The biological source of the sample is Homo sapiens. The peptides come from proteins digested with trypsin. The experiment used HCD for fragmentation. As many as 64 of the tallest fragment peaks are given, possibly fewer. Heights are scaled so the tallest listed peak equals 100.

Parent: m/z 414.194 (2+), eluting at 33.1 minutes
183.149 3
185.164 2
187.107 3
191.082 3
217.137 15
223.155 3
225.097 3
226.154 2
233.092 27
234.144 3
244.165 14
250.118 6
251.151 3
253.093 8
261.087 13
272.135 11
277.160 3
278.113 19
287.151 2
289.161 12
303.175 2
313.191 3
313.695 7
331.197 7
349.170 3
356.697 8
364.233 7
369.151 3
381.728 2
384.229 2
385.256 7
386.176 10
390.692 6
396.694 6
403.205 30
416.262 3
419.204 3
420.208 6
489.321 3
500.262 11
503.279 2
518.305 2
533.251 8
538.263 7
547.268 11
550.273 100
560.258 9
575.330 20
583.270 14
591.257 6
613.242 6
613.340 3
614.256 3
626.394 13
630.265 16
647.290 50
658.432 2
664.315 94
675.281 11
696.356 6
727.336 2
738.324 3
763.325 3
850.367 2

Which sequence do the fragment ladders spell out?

The precursor, m/z 414.194 with charge state 2+, has neutral mass 826.373 Da.

Stepping through the y ions from the C-terminus, beginning from water plus a proton (19.018):
y2 289.161: +270.143 = a gap that may be N + R (this step gives no order)
y3 403.205: +114.044 = N
y4 550.273: +147.068 = F
y5 664.315: +114.042 = N
Step from the final y ion to the whole peptide (MH+): 163.07 = Y

What the steps support is YNFN[270.143 Da]; they leave the rest open.

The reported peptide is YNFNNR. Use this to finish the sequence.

NR accounts for the 270.143 gap (calc. 270.144).
The whole peptide comes to 826.372 Da, against 826.373 measured.

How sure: good
Assigned peaks: 250.12 a2, 261.09 b2-NH3, 272.14 y2-NH3, 278.11 b2, 289.16 y2, 386.18 y3-NH3, 403.21 y3, 533.25 y4-NH3, 550.27 y4, 647.29 y5-NH3, 664.32 y5